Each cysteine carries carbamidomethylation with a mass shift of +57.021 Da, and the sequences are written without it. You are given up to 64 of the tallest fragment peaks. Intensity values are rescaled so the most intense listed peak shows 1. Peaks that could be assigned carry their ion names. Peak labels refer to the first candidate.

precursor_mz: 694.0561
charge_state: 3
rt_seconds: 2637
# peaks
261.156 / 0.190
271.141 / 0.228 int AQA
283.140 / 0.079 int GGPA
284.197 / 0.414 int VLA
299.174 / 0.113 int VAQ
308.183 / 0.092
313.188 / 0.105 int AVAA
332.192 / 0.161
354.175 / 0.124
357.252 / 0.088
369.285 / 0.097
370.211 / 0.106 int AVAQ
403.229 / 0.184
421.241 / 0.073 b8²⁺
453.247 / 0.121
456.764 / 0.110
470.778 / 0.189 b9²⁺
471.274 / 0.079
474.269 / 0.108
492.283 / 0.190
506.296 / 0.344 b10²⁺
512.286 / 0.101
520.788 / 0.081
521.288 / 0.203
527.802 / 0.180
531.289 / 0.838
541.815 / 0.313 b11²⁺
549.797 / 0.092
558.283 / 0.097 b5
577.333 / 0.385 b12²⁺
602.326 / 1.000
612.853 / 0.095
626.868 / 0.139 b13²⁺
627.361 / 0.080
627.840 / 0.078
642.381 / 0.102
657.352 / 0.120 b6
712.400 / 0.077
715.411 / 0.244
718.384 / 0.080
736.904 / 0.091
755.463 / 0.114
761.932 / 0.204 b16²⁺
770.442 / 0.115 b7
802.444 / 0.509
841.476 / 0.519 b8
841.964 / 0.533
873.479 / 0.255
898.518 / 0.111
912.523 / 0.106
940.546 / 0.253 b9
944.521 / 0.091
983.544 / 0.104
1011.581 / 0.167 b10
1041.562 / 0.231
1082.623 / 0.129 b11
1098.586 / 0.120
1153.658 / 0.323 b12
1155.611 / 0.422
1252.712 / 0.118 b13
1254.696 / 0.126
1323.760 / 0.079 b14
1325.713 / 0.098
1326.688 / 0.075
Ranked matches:
1. VKSQDVLAVAAAVAQAVGGPAAS (90%)
Modified residues: none; Mass error: +6.7 ppm; Backbone bonds with an ion: 11 of 22; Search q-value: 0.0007; Peptide ends: one end was not made by the enzyme; Residues the ladder does not order: V1-D5, Q15-A16, V17-S23

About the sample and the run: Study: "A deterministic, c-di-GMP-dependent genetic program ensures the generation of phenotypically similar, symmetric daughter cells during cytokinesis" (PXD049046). Derived from Myxococcus xanthus. The sample: material: cells; treatment: biotin 100 µM and cephalexin 35 µg/ml; time: 4 h; medium: 1% CTT liquid medium; extract: streptavidin enrichment of biotinylated proteins, on-bead tryptic digest. Enzymatic digestion was performed using trypsin. Fragmentation was carried out by HCD, with Orbitrap Exploris 480 as the instrument.